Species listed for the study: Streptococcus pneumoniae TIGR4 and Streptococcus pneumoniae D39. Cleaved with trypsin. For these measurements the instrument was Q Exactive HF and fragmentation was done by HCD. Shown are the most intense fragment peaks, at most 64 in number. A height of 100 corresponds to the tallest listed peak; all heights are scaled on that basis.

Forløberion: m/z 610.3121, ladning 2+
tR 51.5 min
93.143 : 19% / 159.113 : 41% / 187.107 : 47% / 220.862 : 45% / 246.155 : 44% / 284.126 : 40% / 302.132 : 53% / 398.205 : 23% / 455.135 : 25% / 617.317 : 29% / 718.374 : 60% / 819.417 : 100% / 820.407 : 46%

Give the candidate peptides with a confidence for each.
VSDVTTLEEAR
Match confidence: 99%

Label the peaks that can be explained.
246.155 [y2]; 617.317 [y5]; 718.374 [y6]; 819.417 [y7]; 187.107 [b2]; 302.132 [b3]; 284.126 [b3-H2O]; 159.113 [a2]

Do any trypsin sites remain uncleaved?
No.

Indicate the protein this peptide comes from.
Capsular polysaccharide biosynthesis protein CpsC (cpsC, Q97SJ6, Streptococcus pneumoniae), residues 156 to 166.